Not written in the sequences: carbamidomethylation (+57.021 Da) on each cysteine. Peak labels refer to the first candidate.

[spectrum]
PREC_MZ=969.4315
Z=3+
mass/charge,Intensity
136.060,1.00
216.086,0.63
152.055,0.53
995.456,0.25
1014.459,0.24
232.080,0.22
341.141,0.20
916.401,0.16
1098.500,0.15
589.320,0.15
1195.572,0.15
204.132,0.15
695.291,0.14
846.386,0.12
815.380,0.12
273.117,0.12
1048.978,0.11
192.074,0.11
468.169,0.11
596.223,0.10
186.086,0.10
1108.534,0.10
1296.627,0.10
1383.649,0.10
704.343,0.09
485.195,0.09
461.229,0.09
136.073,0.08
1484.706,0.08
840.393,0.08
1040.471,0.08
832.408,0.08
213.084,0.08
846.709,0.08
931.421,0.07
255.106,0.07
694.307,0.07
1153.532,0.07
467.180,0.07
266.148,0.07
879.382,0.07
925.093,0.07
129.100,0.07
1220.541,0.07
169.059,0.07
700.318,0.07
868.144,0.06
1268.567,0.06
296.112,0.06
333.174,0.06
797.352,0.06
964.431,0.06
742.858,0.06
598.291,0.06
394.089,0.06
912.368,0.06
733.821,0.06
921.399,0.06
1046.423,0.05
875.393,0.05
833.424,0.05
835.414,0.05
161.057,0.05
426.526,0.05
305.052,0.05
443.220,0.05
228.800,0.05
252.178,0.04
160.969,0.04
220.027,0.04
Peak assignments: 129.100 y1-H2O; 136.073 Imm-Y; 169.059 b2-NH3; 186.086 b2; 204.132 y2; 213.084 PD internal; 255.106 b3-H2O; 273.117 b3; 333.174 y3; 341.141 PDQ internal; 443.220 y4-H2O; 461.229 y4; 467.180 b5-H2O; 468.169 b5-NH3; 485.195 b5; 589.320 y5; 596.223 b6-NH3; 598.291 y10 2+; 694.307 b7-H2O; 695.291 b7-NH3; 704.343 y6; 742.858 y13 2+; 815.380 y7-NH3; 832.408 y7; 833.424 y7 isotope; 916.401 y16 2+; 995.456 y8; 1014.459 y18 2+; 1048.978 y19-H3PO4 2+; 1098.500 y20-H3PO4 2+; 1108.534 y9; 1195.572 y10; 1268.567 y23-H3PO4 2+; 1296.627 y11; 1383.649 y12; 1484.706 y13
Best hit: QGSPDQVS(+79.97)PVSEMTSTSLYQDKQEGK (99%)
Formula: C117H189N32O50PS
Precursor error: +1.3 ppm
Matched intensity: 47%
Protein's organism: Homo sapiens

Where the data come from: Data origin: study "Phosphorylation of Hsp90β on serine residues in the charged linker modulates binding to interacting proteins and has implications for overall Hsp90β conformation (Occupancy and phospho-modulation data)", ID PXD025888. The sample was taken from Homo sapiens. Spectra were acquired on Orbitrap Fusion.